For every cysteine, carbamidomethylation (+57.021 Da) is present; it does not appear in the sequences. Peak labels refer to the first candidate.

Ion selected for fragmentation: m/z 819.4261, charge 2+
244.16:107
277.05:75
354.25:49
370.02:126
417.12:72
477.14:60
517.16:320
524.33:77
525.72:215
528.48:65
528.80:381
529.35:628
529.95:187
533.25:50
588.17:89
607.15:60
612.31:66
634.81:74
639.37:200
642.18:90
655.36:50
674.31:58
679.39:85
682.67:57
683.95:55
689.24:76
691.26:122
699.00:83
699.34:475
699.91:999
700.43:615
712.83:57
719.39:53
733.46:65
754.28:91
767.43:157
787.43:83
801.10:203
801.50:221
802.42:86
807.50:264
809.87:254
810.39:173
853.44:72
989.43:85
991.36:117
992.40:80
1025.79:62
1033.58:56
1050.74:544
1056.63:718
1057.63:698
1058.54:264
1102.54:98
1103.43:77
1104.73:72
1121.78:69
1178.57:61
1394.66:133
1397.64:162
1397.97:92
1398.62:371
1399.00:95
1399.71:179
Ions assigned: y2 at 244.16 | y3-H2O at 354.25 | b3 at 370.02 | b4 at 517.16 | y5-H2O at 524.33 | y10^2+ at 525.72 | b5 at 588.17 | y12^2+ at 634.81 | y6 at 639.37 | y13^2+ at 699.34 | b7-H2O at 754.28 | y7 at 767.43 | prec-H2O^2+ at 810.39 | b8-H2O at 853.44 | y10-NH3 at 1033.58 | y10 at 1050.74 | y11-NH3 at 1104.73 | y11 at 1121.78 | b13 at 1394.66 | y13 at 1397.64
ID: [Gln->pyro-Glu]-QEEFAPSVKPAVQPK - 0.99
Calculated monoisotopic mass: 1636.8461 Da
Precursor error: -5.1 ppm
Cleavages seen: 7 of 14
From protein: Eukaryotic translation initiation factor 3 subunit C (AB1Y20_020245, A0AB34JWN6)
Location: 230-244
Taxon: Prymnesium parvum
Neutral mass: 1636.838 Da

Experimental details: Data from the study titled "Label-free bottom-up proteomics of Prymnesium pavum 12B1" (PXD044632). Origin (species): Prymnesium parvum. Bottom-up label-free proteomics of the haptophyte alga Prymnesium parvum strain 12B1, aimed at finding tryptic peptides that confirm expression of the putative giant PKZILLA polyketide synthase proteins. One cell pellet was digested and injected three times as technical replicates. The sample: strain: 12B1; material: lyophilized cell pellet; extract: tryptic peptides (urea/SDS lysate). Digestion protease: trypsin. MS2 spectra: CID, acquired on Orbitrap Fusion. Low-resolution MS/MS; allow 0.5 m/z on fragment masses.